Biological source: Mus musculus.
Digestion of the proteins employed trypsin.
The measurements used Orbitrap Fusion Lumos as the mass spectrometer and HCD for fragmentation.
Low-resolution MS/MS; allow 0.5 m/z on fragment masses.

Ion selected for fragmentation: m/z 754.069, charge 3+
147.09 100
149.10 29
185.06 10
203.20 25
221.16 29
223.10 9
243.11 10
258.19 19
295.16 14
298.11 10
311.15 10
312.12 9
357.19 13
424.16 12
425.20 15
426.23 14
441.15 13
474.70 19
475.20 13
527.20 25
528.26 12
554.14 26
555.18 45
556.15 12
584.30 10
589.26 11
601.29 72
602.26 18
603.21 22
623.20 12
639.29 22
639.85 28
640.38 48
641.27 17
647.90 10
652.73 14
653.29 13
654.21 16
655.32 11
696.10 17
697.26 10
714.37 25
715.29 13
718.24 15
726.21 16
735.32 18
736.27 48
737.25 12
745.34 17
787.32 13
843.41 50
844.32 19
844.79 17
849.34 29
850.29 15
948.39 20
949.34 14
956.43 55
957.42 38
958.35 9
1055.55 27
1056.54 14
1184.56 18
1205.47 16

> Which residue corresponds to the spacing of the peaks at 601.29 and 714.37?
The separation is 113.08, consistent with leucine or isoleucine (L/I) at residue mass 113.08.

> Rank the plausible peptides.
1. IM(+15.99)QEAFLVQEVIELPVTER | firm, 99%

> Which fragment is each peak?
  203.20 y3++ +TER
  601.29 y5+ +PV
  714.37 y6+ +L
  843.41 y7+ +E
  956.43 y8+ +I
  1055.55 y9+ +V
  1184.56 y10+ +E
  589.26 b5+
  736.27 b6+ +F
  849.34 b7+ +L
  948.39 b8+ +V
  1205.47 b10+ +QE
  603.21 b10++
  652.73 b11++ +V
  243.11 b2-H2O+
  718.24 b6-H2O+
  602.26 y5+ isotope
  715.29 y6+ isotope
  737.25 b6+ isotope
  844.32 y7+ isotope
  850.29 b7+ isotope
  949.34 b8+ isotope
  957.42 y8+ isotope
  1056.54 y9+ isotope

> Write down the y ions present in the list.
y3, y5, y6, y7, y8, y9 and y10.